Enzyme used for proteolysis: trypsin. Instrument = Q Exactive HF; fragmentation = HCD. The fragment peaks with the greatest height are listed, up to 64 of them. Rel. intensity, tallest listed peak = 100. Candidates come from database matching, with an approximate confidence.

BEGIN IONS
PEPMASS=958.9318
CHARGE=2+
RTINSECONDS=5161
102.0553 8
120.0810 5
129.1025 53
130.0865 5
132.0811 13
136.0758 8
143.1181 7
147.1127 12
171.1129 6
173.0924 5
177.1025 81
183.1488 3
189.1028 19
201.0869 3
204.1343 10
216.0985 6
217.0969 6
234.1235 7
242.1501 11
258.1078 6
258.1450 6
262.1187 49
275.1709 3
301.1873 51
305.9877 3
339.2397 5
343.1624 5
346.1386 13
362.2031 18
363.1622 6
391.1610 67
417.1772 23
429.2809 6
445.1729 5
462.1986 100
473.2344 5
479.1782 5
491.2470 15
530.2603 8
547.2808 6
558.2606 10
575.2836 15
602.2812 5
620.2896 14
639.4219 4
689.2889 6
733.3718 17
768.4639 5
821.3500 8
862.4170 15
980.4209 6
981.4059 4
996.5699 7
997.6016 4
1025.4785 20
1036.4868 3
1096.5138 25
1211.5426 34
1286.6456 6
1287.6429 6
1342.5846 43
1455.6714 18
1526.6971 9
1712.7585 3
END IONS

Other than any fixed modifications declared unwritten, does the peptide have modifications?
Yes, this peptide carries carbamidomethylation on the N-terminus.

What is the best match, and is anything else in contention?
{"[+57.0215]-FGEALMDAYELEESQK": 0.85, "another sequence or form": 0.15}

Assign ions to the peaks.
102.0553 imm E
120.0810 imm F
129.1025 y_1-18
130.0865 y_1-17
136.0758 imm Y
147.1127 y_1
173.0924 internal-EA-28
177.1025 a_1
201.0869 internal-EA
216.0985 internal-SQ
234.1235 a_2
258.1078 internal-GEA
258.1450 y_2-17
262.1187 b_2
275.1709 y_2
362.2031 y_3
363.1622 a_3
391.1610 b_3
462.1986 b_4
473.2344 y_4-18
479.1782 internal-DAYE
491.2470 y_4
575.2836 b_5
602.2812 y_5-18
620.2896 y_5
733.3718 y_6
821.3500 b_7
862.4170 y_7
1025.4785 y_8
1096.5138 y_9
1211.5426 y_10
1342.5846 y_11
1455.6714 y_12
1526.6971 y_13
1712.7585 y_15

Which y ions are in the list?
y1, y2, y3, y4, y5, y6, y7, y8, y9, y10, y11, y12, y13 and y15.

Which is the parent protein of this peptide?
Spore coat protein, manganese catalase (cotD, Q181Y5), residues 173 to 188.